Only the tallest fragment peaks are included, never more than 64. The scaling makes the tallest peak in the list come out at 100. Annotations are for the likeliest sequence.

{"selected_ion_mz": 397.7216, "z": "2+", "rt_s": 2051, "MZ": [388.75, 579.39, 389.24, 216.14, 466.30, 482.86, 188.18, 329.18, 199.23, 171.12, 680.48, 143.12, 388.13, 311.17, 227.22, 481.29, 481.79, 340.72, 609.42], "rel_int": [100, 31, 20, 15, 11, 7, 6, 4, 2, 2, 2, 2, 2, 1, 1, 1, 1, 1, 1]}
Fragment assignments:
  188.18 a2
  199.23 b2-17
  216.14 b2
  311.17 b3-18
  329.18 b3
  388.75 precursor-18(2+)
  466.30 y4
  579.39 y5
Sequences that fit:
1. NTIFATK (98%)
Precursor mass error: -6.0 ppm
Matched intensity: 81%
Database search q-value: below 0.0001
Protein's organism: Prymnesium parvum

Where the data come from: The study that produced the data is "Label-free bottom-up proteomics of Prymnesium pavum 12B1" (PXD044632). The biological material was derived from Prymnesium parvum. The sample: strain: 12B1; material: lyophilized cell pellet; extract: tryptic peptides (urea/SDS lysate). Protease used: trypsin. MS instrument: Orbitrap Fusion | fragmentation: CID. Expect fragment mass errors of up to 0.5 m/z.